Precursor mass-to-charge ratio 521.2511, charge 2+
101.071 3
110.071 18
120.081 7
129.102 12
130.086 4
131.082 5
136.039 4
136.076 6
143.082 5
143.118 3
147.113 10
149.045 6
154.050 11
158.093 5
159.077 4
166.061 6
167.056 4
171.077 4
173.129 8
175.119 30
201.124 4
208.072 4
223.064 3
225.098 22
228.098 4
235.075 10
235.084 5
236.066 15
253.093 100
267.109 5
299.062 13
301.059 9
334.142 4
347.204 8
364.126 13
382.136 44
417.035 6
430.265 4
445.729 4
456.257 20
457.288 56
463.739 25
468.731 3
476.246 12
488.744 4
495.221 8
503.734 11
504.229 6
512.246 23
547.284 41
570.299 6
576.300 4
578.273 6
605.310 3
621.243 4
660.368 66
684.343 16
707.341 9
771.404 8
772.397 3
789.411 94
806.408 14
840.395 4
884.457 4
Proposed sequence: DHELAETAR (prob. 0.99)
Mods: none
Calculated mass: 1040.4887 Da
Mass error: -1.0 ppm
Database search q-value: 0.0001
Order not fixed by the main ion series: T7-A8
Ions assigned:
y_1+	175.119
y_3+	347.204
y_4+	476.246
y_5+	547.284
y_6+	660.368
y_7+	789.411
y_8++	463.739
b_2+	253.093
b_3+	382.136
b_4+	495.221
y_1-NH3+	158.093
y_7-H2O+	771.404
b_2-H2O+	235.084
b_3-H2O+	364.126
a_2+	225.098
precursor-H2O++	512.246
internal HE	267.109
Imm-H	110.071

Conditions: Digest: trypsin. The measurements used Orbitrap Exploris 480 as the mass spectrometer and HCD for fragmentation.